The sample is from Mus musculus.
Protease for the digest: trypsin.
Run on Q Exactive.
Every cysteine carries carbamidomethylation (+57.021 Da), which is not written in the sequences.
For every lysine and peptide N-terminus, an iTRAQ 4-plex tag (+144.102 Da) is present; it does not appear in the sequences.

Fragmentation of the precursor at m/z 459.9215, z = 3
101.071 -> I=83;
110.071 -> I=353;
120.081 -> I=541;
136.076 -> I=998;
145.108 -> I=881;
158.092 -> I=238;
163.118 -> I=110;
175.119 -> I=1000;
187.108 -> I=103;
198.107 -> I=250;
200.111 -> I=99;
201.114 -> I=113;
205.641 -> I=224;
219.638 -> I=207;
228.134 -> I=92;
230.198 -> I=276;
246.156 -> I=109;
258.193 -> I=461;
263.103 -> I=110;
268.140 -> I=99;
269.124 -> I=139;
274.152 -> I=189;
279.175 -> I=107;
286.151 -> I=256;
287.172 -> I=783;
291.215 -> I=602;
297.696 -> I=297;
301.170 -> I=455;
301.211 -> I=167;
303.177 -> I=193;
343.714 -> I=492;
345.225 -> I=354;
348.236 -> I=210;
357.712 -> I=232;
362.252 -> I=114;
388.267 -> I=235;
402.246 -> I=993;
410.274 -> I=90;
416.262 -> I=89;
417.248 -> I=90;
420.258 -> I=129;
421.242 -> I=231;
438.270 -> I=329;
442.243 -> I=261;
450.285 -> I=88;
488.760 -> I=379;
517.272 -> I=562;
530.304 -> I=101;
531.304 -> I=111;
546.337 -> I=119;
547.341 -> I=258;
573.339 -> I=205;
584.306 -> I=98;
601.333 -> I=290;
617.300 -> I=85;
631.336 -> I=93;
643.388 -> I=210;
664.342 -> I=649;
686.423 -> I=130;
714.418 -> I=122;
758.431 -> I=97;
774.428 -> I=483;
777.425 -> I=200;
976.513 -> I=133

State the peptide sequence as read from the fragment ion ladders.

For precursor m/z 459.9215 and charge 3+: neutral mass 1376.743 Da.

y ions in order from the C-terminus, measured from water plus a proton (19.018):
y1 175.119: +156.101 = R
y2 303.177: +128.058 = Q
y3 402.246: +99.069 = V
y4 517.272: +115.026 = D
y5 664.342: +147.070 = F
y6 777.425: +113.083 = L/I
The gap from the last y ion to the whole peptide (MH+) is 600.32, which corresponds to a stretch that the mass alone does not identify

b ions: N-terminus first, starting mass one proton (1.007):
b1 301.211: +300.204 = R with the terminal +144.10
b2 438.270: +137.059 = H
b3 601.333: +163.063 = Y
b4 714.418: +113.085 = L/I
b6 976.513: +262.095 = a mass that would fit D + F, or M + M
The last b ion falls 383.23 short of MH+ minus water, which corresponds to a stretch that the mass alone does not identify

Answer: the peptide is RHYLFDVQR, with calculated mass 1376.744 Da. Caveat: nothing in these steps tells L from I.

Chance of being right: 99%
Matched peaks: imm. Q (101.071), imm. H (110.071), imm. F (120.081), imm. Y (136.076), tag ion (145.108), y1-NH3 (158.092), y1 (175.119), b2++ (219.638), int. VQ (228.134), int. FD (263.103), y2-NH3 (286.151), b3++ (301.170), b1 (301.211), y2 (303.177), b4++ (357.712), y3 (402.246), a2 (410.274), b2-H2O (420.258), b2-NH3 (421.242), b2 (438.270), b6++ (488.760), y4 (517.272), a3 (573.339), b3-NH3 (584.306), b3 (601.333), y5 (664.342), a4 (686.423), b4 (714.418), y6 (777.425), b6 (976.513)